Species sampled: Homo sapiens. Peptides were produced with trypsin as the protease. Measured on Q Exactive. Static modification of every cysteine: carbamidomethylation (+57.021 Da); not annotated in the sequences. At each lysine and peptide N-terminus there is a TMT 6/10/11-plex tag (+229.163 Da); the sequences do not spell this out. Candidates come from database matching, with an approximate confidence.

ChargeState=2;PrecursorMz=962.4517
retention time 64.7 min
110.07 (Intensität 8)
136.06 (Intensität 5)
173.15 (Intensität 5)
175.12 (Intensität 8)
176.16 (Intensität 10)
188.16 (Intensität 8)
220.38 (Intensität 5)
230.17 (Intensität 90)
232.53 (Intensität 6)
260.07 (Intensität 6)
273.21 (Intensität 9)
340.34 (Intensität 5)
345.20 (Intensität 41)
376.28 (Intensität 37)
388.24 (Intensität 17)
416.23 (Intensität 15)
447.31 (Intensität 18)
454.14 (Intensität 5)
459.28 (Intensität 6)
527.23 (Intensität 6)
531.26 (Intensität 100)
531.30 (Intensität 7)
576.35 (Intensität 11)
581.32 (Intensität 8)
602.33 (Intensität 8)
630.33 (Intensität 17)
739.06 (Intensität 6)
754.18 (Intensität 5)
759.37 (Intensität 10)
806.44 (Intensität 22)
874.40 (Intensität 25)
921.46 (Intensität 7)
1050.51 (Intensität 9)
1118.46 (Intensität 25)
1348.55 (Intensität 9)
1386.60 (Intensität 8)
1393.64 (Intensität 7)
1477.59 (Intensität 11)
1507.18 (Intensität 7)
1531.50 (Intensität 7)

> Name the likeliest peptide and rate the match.
DADVEDEDTEEAK
Estimated probability: 90%

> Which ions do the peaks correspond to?
531.26 (b_3), 230.17 (intact tag), 345.20 (b_1), 376.28 (y_1), 1118.46 (b_8), 874.40 (b_6), 806.44 (y_5), 447.31 (y_2), 630.33 (b_4), 388.24 (a_2), 416.23 (b_2), 1477.59 (b_11), 576.35 (y_3), 759.37 (b_5), 1050.51 (y_7), 1348.55 (b_10), 602.33 (a_4), 1393.64 (y_10), 921.46 (y_6)

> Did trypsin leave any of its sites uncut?
Count: 0.

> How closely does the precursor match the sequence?
Error -5.7 ppm vs. calculated m/z 962.4572.

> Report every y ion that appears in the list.
y1, y2, y3, y5, y6, y7 and y10.

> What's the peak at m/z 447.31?
The ion at m/z 447.31 is y_2, corresponding to the last 2 residues (AK), charge 1+.